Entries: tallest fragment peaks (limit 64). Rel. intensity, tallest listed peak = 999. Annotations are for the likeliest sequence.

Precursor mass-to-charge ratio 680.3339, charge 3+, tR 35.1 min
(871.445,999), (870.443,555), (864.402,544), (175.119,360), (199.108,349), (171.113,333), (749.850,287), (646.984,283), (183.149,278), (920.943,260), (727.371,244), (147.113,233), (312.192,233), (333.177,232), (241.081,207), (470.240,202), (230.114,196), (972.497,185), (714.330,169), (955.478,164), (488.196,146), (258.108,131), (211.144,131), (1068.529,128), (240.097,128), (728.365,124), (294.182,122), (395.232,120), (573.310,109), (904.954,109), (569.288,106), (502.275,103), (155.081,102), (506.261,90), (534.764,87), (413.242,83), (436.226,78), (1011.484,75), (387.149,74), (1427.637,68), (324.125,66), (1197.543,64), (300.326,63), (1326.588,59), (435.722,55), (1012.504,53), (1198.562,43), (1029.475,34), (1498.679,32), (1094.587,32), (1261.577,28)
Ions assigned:
* 147.113 = y1 +K
* 333.177 = y3 +GE
* 470.240 = y4 +H
* 727.371 = y7 +SAV
* 506.261 = y9^2 +HF
* 1068.529 = y10 +G
* 534.764 = y10^2
* 1427.637 = y13 +TEE
* 714.330 = y13^2
* 1498.679 = y14 +A
* 749.850 = y14^2
* 864.402 = y16^2 +TQ
* 920.943 = y17^2 +L
* 199.108 = b2 +TP
* 312.192 = b3 +L
* 413.242 = b4 +T
* 294.182 = b3-H2O
* 395.232 = b4-H2O
* 171.113 = a2
* 183.149 = internal PL-CO
* 211.144 = internal PL
* 230.114 = internal TQ
Likeliest peptide: TPLTQATEEGHFSAVHGEK, 99%
Mods: none
Theoretical neutral mass: 2037.9756 Da
Error: +2.1 ppm
Explained intensity: 49%
Backbone bonds with an ion: 11 of 18
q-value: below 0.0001
From protein: Retroelement silencing factor 1 (Resf1, Q5DTW7)
Stretches of unproven order: T1-P2, T7-E9, H11-F12, S13-V15, G17-E18

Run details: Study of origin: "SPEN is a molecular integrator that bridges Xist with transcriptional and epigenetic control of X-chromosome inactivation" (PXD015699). Species sampled: Mus musculus. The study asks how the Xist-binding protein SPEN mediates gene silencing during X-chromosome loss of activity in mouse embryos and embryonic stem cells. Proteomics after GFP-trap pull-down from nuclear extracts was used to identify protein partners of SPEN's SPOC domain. Peptides were produced with trypsin as the protease. Spectra were acquired by HCD fragmentation; the instrument was Q Exactive HF-X.